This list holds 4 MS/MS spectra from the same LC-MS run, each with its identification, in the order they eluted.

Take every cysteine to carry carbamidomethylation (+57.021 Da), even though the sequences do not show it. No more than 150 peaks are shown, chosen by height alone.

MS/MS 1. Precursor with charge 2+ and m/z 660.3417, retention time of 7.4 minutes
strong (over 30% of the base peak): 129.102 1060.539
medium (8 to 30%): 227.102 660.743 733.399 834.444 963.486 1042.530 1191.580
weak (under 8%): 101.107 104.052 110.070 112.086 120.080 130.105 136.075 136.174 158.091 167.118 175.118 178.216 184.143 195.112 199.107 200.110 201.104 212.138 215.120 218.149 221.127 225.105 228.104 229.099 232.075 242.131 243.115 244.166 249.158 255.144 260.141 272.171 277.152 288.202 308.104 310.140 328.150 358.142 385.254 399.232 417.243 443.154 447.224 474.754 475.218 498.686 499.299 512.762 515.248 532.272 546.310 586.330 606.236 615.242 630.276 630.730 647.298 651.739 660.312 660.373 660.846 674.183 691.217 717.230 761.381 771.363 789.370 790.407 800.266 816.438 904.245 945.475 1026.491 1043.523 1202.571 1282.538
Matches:
1. KMPETFSNLPR (near certain)
Theoretical neutral mass: 1318.6704 Da; Precursor mass error: -1.1 ppm; Matched intensity: 69%
Assigned peaks:
mz,ion
101.107,a1
104.052,immonium M
112.086,immonium R-NH3
120.080,immonium F
158.091,y1-NH3
175.118,y1
199.107,PE-CO internal
200.110,PE-CO internal 13C
201.104,MP-CO internal
227.102,PE internal
228.104,PE internal 13C
229.099,MP internal
242.131,b2-H2O
243.115,b2-NH3
255.144,y2-NH3
260.141,b2
272.171,y2
310.140,PET-H2O internal
328.150,PET internal
358.142,MPE internal
385.254,y3
475.218,PETF internal
499.299,y4
586.330,y5
733.399,y6
816.438,y7-H2O
834.444,y7
945.475,y8-H2O
963.486,y8
1042.530,y9-H2O
1060.539,y9
1191.580,y10

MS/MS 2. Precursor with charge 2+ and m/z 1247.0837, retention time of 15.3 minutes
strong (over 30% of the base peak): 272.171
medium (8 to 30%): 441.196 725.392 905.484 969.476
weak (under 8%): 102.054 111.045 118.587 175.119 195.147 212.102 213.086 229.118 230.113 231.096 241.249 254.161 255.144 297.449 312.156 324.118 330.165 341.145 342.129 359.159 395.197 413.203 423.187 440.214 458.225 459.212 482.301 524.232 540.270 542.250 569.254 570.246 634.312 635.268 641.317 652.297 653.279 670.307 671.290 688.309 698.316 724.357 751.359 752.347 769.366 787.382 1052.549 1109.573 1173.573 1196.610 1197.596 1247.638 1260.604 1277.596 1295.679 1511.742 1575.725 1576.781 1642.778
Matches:
1. QTEVETVMSEVSGFPM(+15.99)PQLDPR (near certain)
Theoretical neutral mass: 2492.1563 Da; Precursor mass error: -1.4 ppm; Matched intensity: 82%
Assigned peaks:
mz,ion
102.054,immonium E
175.119,y1
212.102,b2-H2O
213.086,b2-NH3
229.118,EV internal
230.113,b2
231.096,TE internal
254.161,y2-H2O
255.144,y2-NH3
272.171,y2
312.156,TEV-H2O internal
330.165,TEV internal
341.145,b3-H2O
342.129,b3-NH3
359.159,b3
440.214,b4-H2O
441.196,b4-NH3
458.225,b4
569.254,b5-H2O
570.246,b5-NH3
670.307,b6-H2O
671.290,b6-NH3
688.309,b6
698.316,PM(+15.99)PQLD internal
725.392,y6
769.366,b7-H2O
787.382,b7
905.484,y8-CH4SO
969.476,y8
1052.549,y9-CH4SO
1109.573,y10-CH4SO
1173.573,y10
1196.610,y11-CH4SO
1260.604,y11
1295.679,y12-CH4SO
1511.742,y14-CH4SO
1575.725,y14
1642.778,y15-CH4SO

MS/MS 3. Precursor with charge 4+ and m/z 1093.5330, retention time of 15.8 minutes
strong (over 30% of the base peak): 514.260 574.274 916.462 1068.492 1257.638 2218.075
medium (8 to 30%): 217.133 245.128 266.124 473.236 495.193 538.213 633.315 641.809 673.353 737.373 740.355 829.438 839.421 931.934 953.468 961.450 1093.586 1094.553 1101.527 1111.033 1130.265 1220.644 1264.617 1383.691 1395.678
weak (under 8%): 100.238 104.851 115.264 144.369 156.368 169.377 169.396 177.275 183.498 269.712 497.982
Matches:
1. RDELPEVNDLTLDGNPFLDPGALQHQNDPMISGVVPACAR (very likely)
Theoretical neutral mass: 4370.1060 Da; Precursor mass error: -0.7 ppm; Matched intensity: 67%
Assigned peaks:
mz,ion
217.133,PF-CO internal
245.128,PF internal
266.124,QH internal
473.236,PFLD internal
495.193,HQND internal
514.260,b4
574.274,y5
641.809,b11++
740.355,b6
829.438,y8
839.421,b7
916.462,y9
931.934,y17-NH3++
953.468,b8
1068.492,b9
1257.638,y12
1264.617,b11-H2O
2218.075,y21

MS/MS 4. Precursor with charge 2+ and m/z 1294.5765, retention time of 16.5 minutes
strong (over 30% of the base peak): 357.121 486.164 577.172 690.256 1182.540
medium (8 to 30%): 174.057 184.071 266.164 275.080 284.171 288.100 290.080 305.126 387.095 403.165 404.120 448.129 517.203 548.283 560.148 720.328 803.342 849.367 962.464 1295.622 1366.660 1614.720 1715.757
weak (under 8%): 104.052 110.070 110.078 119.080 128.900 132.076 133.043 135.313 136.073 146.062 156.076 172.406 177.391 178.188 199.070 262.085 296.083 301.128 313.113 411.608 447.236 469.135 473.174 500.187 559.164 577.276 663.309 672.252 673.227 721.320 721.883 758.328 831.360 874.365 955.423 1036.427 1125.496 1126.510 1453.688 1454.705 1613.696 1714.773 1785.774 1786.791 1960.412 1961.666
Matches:
1. (+42.01)-MNCELLATCSALGYLEGDTYHK (near certain)
Theoretical neutral mass: 2587.1393 Da; Precursor mass error: -0.3 ppm; Matched intensity: 60%
Assigned peaks:
mz,ion
104.052,immonium M
110.070,immonium H
133.043,immonium C(cam)
136.073,immonium Y
146.062,a1
174.057,b1
262.085,TC internal
275.080,NC internal
284.171,y2
288.100,b2
290.080,CE internal
301.128,YH internal
403.165,CEL internal
404.120,NCE internal
447.236,y3
448.129,b3
517.203,NCEL internal
548.283,y4
559.164,b4-H2O
560.148,b4-NH3
577.172,b4
663.309,y5
672.252,b5-H2O
673.227,b5-NH3
690.256,b5
720.328,y6
803.342,b6
831.360,y7-H2O
849.367,y7
874.365,b7
962.464,y8
1182.540,y10
1366.660,y12
1453.688,y13
1714.773,y15

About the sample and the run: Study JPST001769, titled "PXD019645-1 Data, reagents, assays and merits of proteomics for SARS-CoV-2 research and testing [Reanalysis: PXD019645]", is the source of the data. Protease: trypsin. Spectrometer: Orbitrap Fusion Lumos.